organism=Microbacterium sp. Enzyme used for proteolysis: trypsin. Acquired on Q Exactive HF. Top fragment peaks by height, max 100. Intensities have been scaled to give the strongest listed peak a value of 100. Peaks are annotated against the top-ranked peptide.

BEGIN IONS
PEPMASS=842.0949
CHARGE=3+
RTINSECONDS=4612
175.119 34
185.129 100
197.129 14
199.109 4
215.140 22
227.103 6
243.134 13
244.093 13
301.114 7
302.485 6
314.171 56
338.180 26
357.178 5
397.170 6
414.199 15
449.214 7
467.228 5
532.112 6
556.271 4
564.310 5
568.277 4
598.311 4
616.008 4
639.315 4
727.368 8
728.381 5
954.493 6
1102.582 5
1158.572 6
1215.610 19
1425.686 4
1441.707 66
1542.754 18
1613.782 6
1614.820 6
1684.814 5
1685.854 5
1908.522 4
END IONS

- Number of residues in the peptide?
  Residues: 24.

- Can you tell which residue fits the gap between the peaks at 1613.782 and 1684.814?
  The separation is 71.032, consistent with alanine (A) at residue mass 71.037.

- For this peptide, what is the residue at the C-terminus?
  The residue is arginine (R).

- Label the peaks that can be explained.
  {"175.12": "y1", "564.31": "y5", "954.49": "y8", "1215.61": "y11", "1441.71": "y13", "1542.75": "y14", "1613.78": "y15", "1684.81": "y16", "185.13": "b2", "314.17": "b3", "727.37": "b7", "199.11": "internal TP", "215.14": "internal LE-28", "227.10": "internal PE", "243.13": "internal LE", "244.09": "internal DQ", "301.11": "internal GDQ", "357.18": "internal DQL", "414.20": "internal IGDQ"}

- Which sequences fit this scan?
  ALEIGDQLAATPEGGFLNYSSSKR
Posterior probability: 99%

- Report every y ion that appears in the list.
  y1, y5, y8, y11, y13, y14, y15 and y16.

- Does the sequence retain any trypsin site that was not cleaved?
  Yes, 1; the enzyme did not cut after K23.

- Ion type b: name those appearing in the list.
  b2, b3 and b7.

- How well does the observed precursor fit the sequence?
  The theoretical value, m/z 842.0941, yields a relative error of +0.9 ppm.